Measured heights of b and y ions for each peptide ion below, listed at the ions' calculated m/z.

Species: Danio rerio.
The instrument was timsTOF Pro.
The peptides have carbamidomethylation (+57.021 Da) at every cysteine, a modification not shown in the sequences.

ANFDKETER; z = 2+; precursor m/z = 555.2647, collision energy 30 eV
304.162 = 17 y2 | 333.156 = 22 b3 | 405.209 = 26 y3 | 448.183 = 28 b4 | 534.252 = 94 y4 | 576.278 = 3 b5 |
662.347 = 100 y5 | 705.320 = 16 b6 | 777.374 = 43 y6 | 806.368 = 3 b7 | 924.442 = 32 y7 | 935.411 = 3 b8 |
1038.485 = 7 y8

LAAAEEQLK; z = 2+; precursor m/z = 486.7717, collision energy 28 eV
256.166 = 10 b3 | 388.255 = 59 y3 | 456.245 = 21 b5 | 517.298 = 59 y4 | 585.288 = 19 b6 | 646.341 = 46 y5 |
713.346 = 8 b7 | 717.378 = 50 y6 | 788.415 = 100 y7 | 826.430 = 7 b8 | 859.452 = 23 y8

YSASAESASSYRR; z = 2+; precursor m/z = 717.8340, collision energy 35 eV
251.103 = 32 b2 | 322.140 = 58 b3 | 331.220 = 11 y2 | 409.172 = 56 b4 | 480.209 = 41 b5 | 494.283 = 60 y3 |
581.315 = 49 y4 | 609.251 = 48 b6 | 668.347 = 26 y5 | 696.284 = 100 b7 | 739.385 = 40 y6 | 767.321 = 15 b8 |
826.417 = 10 y7 | 955.459 = 19 y8 | 1026.496 = 9 y9 | 1113.528 = 34 y10 | 1184.565 = 20 y11 | 1260.549 = 22 b12

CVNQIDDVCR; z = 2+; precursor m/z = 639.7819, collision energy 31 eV
260.106 = 15 b2 | 335.150 = 13 y2 | 374.149 = 37 b3 | 434.218 = 27 y3 | 502.208 = 35 b4 | 549.245 = 35 y4 |
615.292 = 28 b5 | 664.272 = 100 y5 | 777.356 = 43 y6 | 845.346 = 7 b7 | 905.415 = 7 y7 | 944.414 = 22 b8 |
1019.457 = 41 y8 | 1118.526 = 7 y9

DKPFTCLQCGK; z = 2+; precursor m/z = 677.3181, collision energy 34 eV
244.129 = 21 b2 | 341.182 = 73 b3 | 364.165 = 100 y3 | 488.250 = 19 b4 | 492.223 = 20 y4 | 589.298 = 33 b5 |
605.308 = 34 y5 | 765.338 = 25 y6 | 866.386 = 59 y7 | 990.471 = 21 b8 | 1013.454 = 8 y8 | 1110.507 = 18 y9

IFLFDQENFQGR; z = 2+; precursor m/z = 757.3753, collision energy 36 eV
232.140 = 21 y2 | 261.160 = 50 b2 | 360.199 = 23 y3 | 374.244 = 60 b3 | 507.267 = 44 y4 | 521.312 = 10 b4 |
621.310 = 87 y5 | 636.339 = 18 b5 | 750.353 = 100 y6 | 764.398 = 20 b6 | 878.411 = 39 y7 | 893.440 = 13 b7 |
993.438 = 66 y8 | 1007.483 = 3 b8 | 1140.507 = 19 y9 | 1154.552 = 3 b9 | 1253.591 = 42 y10 | 1282.610 = 4 b10 |
1400.659 = 3 y11

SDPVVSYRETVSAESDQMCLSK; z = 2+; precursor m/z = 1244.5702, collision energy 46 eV
498.256 = 19 b5 | 507.260 = 81 y4 | 585.288 = 75 b6 | 638.300 = 74 y5 | 766.359 = 100 y6 | 968.418 = 17 y8 |
1233.611 = 68 b11

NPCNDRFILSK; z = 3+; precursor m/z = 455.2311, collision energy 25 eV
234.145 = 100 y2 | 347.229 = 59 y3 | 372.134 = 43 b3 | 382.245 = 26 y6^2+ | 439.758 = 81 y7^2+ | 460.313 = 53 y4 |
486.177 = 12 b4 | 496.780 = 98 y8^2+ | 509.232 = 57 b8^2+ | 565.774 = 54 b9^2+ | 576.795 = 43 y9^2+ | 607.381 = 11 y5 |
625.322 = 10 y10^2+ | 763.482 = 9 y6 | 878.509 = 39 y7 | 992.552 = 9 y8 | 1017.457 = 38 b8